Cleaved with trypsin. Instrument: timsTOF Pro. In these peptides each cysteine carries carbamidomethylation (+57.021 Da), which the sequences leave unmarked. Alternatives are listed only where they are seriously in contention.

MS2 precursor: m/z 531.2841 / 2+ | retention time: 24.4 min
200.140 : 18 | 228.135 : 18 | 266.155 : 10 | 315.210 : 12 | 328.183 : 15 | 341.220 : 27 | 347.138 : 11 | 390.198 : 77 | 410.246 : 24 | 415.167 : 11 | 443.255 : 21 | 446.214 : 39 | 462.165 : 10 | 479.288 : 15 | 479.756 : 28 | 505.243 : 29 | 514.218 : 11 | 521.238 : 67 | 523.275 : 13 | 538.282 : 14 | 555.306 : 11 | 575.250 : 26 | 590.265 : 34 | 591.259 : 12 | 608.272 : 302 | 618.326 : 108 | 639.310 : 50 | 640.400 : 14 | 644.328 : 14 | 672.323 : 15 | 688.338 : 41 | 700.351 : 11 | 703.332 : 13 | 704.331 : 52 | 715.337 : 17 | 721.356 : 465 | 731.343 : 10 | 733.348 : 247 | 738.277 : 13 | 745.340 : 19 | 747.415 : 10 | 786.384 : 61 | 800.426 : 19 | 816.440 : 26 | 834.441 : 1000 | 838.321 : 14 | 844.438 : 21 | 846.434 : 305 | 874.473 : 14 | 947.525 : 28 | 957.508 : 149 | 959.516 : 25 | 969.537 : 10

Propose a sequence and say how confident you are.
1. NILLSMQDK: 99%

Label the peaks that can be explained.
- a2, 200.14
- b2, 228.14
- b3, 341.22
- SMQ internal, 347.14
- y3, 390.20
- SMQD internal, 462.17
- y4, 521.24
- y5-H2O, 590.27
- y5, 608.27
- y6-NH3, 704.33
- y6, 721.36
- y7, 834.44
- y8, 947.53
Likely also present: TLLDIDNTR (2+, m/z 530.79): y5 618.33, y6 733.35, y7 846.43, y8 959.52